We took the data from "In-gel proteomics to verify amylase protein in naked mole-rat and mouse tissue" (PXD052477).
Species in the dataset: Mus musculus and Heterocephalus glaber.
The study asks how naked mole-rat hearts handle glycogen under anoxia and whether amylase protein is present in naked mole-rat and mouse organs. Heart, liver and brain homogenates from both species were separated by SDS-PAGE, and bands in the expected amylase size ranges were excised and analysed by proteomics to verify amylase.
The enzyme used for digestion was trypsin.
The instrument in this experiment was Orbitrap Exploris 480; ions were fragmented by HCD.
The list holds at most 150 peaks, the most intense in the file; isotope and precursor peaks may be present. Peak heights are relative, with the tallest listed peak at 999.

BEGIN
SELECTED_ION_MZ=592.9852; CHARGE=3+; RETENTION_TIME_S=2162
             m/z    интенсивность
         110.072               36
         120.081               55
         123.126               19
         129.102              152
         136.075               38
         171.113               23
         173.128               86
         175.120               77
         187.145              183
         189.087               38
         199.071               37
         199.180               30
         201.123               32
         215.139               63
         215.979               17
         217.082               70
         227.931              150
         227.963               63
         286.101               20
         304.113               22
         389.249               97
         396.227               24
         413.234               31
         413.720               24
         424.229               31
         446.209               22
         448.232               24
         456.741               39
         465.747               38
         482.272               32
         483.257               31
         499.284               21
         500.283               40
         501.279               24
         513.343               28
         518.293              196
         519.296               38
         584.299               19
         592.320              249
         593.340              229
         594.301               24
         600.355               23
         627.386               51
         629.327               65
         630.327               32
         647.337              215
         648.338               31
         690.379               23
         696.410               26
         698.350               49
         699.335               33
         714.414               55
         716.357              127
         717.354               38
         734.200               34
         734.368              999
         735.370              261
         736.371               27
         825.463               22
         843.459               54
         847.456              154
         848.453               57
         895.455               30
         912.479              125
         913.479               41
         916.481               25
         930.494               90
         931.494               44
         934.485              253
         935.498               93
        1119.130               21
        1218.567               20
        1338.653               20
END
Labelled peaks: 175.12 -> y1, 389.25 -> y3, 518.29 -> y4, 647.34 -> y5, 734.37 -> y6, 847.46 -> y7, 424.23 -> y7^2, 934.49 -> y8, 215.14 -> b2, 513.34 -> b5, 627.39 -> b6, 714.41 -> b7, 843.46 -> b8, 930.49 -> b9, 465.75 -> b9^2, 500.28 -> y4-H2O, 629.33 -> y5-H2O, 716.36 -> y6-H2O, 916.48 -> y8-H2O, 696.41 -> b7-H2O, 413.72 -> b8-NH3^2, 912.48 -> b9-H2O, 456.74 -> b9-H2O^2, 187.15 -> a2, 171.11 -> int(GL), 173.13 -> int(SI-CO), 189.09 -> int(SE-CO), 199.07 -> int(SE-H2O), 201.12 -> int(SI), 217.08 -> int(SE), 304.11 -> int(SES), 519.30 -> y4 isotope, 630.33 -> y5-H2O isotope, 648.34 -> y5 isotope, 735.37 -> y6 isotope, 736.37 -> y6 2nd isotope, 848.45 -> y7 isotope, 913.48 -> b9-H2O isotope, 931.49 -> b9 isotope
Candidates:
  TLKGLNSESISEETLR, secure
Calculated monoisotopic mass: 1775.9265 Da
Mass error: +4.1 ppm
Bond coverage: 11 of 15
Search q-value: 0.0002
Measured neutral mass: 1775.934 Da
Order not shown by the fragments: T1-L2, K3-L5, T14-L15